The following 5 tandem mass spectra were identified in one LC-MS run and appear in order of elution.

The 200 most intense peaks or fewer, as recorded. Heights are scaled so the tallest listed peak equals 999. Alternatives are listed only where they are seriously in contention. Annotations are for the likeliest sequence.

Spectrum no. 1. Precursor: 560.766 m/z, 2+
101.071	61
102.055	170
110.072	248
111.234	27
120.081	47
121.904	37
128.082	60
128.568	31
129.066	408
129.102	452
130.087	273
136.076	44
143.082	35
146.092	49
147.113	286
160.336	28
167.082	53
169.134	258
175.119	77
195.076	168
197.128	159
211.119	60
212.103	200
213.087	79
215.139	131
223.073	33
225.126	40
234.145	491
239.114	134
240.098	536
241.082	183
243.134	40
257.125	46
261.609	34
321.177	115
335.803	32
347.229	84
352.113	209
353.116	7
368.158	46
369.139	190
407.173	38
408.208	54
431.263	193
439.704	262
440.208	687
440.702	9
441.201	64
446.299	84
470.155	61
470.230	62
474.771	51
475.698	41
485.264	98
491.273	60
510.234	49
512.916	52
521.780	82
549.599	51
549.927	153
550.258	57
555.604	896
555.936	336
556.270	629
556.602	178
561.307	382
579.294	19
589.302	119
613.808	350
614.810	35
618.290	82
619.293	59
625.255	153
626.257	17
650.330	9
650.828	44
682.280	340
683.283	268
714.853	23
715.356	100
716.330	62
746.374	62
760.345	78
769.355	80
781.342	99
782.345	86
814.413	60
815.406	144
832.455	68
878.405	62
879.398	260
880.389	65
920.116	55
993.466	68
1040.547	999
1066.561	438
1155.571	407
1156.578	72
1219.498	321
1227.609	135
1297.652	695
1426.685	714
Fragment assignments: 102.06: imm(E), 175.12: y1, 215.14: a2, 225.13: b2-H2O, 243.13: b2, 439.70: y8++, 510.23: y4, 625.26: y5, 626.26: y5 M+1, 682.28: y6, 683.28: y6 M+1, 781.34: y7, 782.35: y7 M+1, 878.41: y8
Match: LEPVGDSTM(ox)R
Reliability: good, 90%
Other candidates: none
Protein: Titin (sls, Q9I7U4); Position in protein: 914-923
Another precursor seems to contribute: QQEAADAHDRDVLSK (3+), giving 147.11: y1, 234.15: y2, 257.13: b2, 347.23: y3, 446.30: y4, 832.46: y7, 1040.55: y9, 1155.57: y10, 1297.65: y12, 1426.69: y13

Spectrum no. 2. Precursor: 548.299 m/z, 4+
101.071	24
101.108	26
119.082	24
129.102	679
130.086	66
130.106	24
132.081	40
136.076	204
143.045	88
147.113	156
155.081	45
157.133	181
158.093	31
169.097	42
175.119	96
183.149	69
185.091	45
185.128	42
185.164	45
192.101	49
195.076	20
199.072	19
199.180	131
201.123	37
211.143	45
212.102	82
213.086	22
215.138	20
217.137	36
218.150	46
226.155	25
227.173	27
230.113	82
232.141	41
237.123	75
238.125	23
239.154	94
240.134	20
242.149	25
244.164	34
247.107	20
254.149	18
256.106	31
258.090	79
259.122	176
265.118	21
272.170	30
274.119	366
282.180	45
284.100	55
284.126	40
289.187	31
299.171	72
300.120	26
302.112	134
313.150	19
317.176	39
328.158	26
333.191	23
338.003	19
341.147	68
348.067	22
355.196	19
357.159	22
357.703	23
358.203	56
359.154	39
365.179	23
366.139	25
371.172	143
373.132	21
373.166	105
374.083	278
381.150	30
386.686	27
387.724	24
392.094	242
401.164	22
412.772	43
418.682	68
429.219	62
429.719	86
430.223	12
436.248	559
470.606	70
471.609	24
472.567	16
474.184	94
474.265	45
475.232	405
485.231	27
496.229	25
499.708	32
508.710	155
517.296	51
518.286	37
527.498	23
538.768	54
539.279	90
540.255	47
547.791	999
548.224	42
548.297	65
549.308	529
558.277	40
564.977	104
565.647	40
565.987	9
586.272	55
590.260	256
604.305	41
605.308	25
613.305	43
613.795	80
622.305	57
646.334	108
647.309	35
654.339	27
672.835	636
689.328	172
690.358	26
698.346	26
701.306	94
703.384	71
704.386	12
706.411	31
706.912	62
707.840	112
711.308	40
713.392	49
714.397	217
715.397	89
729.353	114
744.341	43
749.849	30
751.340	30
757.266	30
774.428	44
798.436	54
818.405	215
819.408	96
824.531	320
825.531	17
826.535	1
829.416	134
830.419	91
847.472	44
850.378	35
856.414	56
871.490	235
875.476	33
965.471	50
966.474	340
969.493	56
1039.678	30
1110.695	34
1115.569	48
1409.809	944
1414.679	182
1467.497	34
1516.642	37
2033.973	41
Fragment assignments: 101.11: imm(K), 157.13: a2, 158.09: y1-NH3, 175.12: y1, 185.13: b2, 272.17: y2, 299.17: b3, 412.77: y7++, 470.61: y13+++, 548.30: parent++++, 564.98: y16+++, 798.44: y15++, 824.53: y7, 825.53: y7 M+1, 826.54: y7 M+2, 875.48: y17++, 965.47: b11, 1039.68: y9, 1110.70: y10, 1409.81: y13
Match: AINAAGPGEPSDASKPIITKPR
Reliability: good, 90%
Other candidates: none
Protein: Bent, isoform F (bt, D1YSG0); Position in protein: 4365-4386

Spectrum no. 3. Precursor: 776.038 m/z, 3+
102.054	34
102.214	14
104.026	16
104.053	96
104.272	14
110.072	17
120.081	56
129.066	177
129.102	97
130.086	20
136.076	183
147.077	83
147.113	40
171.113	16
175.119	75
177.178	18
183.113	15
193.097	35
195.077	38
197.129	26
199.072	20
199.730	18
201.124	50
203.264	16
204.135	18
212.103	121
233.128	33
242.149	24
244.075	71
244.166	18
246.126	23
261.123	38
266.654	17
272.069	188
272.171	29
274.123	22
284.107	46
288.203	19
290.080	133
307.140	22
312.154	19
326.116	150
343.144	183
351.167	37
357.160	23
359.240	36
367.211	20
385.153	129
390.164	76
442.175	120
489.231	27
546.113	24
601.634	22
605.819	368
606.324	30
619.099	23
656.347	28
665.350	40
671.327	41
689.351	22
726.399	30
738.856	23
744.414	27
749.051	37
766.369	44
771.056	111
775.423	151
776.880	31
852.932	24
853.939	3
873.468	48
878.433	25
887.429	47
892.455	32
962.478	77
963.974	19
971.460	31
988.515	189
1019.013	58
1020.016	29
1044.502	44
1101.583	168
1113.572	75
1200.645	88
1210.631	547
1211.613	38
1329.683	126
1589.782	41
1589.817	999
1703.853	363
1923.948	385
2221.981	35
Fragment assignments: 102.05: a1, 136.08: imm(Y), 171.11: int. LG, 175.12: y1, 212.10: int. NP, 233.13: int. PY-CO, 246.13: int. C(cam)L-CO, 261.12: int. PY, 272.07: b2-H2O, 274.12: int. C(cam)L, 288.20: y2, 290.08: b2, 359.24: y3, 385.15: b3-H2O, 390.16: int. PYE, 442.18: b4-H2O, 489.23: int. PYEV, 656.35: y11-H2O++, 665.35: y11++, 873.47: y7, 962.48: y16++, 971.46: y8-NH3, 988.52: y8, 1019.01: y17++, 1101.58: y9, 1200.65: y10, 1329.68: y11, 1589.82: y13, 1703.85: y14, 1923.95: y16
Match: EC(cam)LGYNPYEVLDEQKEAIR
Reliability: firm, 99%
Other candidates: none

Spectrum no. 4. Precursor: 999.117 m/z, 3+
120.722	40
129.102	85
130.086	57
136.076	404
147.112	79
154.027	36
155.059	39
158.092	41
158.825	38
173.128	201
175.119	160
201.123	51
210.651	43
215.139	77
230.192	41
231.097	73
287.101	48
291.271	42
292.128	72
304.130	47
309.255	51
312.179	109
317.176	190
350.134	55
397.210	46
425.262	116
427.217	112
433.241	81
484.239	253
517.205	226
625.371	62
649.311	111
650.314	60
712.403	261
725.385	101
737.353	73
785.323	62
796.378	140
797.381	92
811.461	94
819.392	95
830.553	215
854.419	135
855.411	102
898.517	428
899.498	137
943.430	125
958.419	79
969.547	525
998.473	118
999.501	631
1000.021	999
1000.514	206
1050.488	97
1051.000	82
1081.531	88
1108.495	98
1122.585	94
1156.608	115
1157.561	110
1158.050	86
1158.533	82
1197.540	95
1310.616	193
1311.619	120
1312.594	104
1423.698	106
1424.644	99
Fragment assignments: 136.08: imm(Y), 158.09: y1-NH3, 175.12: y1, 304.13: int. GM(ox)V, 312.18: y2, 350.13: b3, 425.26: y3, 517.21: b5-H2O, 625.37: y5, 712.40: y6, 898.52: y8, 969.55: y9, 1050.49: y19++, 1157.56: y21++, 1424.64: y26-H2O++
Match: EGYQGM(ox)VDGGDC(cam)IQEANWASVSSIIHR
Reliability: good, 90%
Other candidates: none

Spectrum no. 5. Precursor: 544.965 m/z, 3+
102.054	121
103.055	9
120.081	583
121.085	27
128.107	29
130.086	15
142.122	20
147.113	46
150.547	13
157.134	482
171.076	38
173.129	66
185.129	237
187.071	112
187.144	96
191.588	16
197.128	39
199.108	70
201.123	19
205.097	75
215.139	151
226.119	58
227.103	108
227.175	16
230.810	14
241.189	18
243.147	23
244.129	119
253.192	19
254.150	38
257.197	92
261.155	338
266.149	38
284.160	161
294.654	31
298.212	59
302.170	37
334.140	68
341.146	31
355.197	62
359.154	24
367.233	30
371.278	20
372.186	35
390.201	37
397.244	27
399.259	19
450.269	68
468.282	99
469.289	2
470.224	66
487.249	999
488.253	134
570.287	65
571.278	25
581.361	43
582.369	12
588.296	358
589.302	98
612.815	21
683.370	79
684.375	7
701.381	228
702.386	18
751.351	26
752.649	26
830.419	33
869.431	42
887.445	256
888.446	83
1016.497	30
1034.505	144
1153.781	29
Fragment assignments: 102.05: imm(E), 120.08: imm(F), 121.09: imm(F) M+1, 130.09: y1-NH3, 147.11: y1, 157.13: a2, 173.13: int. SI-CO, 185.13: b2, 187.07: int. GE, 187.14: int. IT-CO, 197.13: int. IT-H2O, 199.11: int. TP, 201.12: int. SI, 205.10: int. FG, 215.14: int. IT, 227.10: int. PE, 227.18: int. LI, 243.15: y2-H2O, 244.13: y4++, 261.16: y2, 284.16: int. ITS-H2O, 294.65: y5++, 298.21: b3, 302.17: int. ITS, 334.14: int. FGE, 341.15: int. PEN, 372.19: y3-H2O, 390.20: y3, 399.26: b4, 468.28: b5-H2O, 469.29: b5-H2O M+1, 470.22: y4-NH3, 487.25: y4, 488.25: y4 M+1, 570.29: y5-H2O, 571.28: y5-NH3, 581.36: b6-H2O, 582.37: b6-H2O M+1, 588.30: y5, 589.30: y5 M+1, 683.37: y6-H2O, 684.38: y6-H2O M+1, 701.38: y6, 702.39: y6 M+1, 830.42: y7, 869.43: y8-H2O, 887.45: y8, 888.45: y8 M+1, 1016.50: y9-H2O, 1034.51: y9
Match: ALITSIFGELTPENK
Reliability: firm, 99%
Other candidates: none

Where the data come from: The sample originates from Drosophila melanogaster. Proteomic analysis of sperm isolated from seminal vesicles of Drosophila melanogaster males to expand the sperm proteome. Sperm came from 7-day-old virgin and mated males, about 300 males pooled per replicate, with two biological replicates per condition planned. Sample details: strain: w1118; material: sperm from seminal vesicles; time: 7 days old; medium: cornmeal medium. For digestion, trypsin was used. Instrument used: Q Exactive.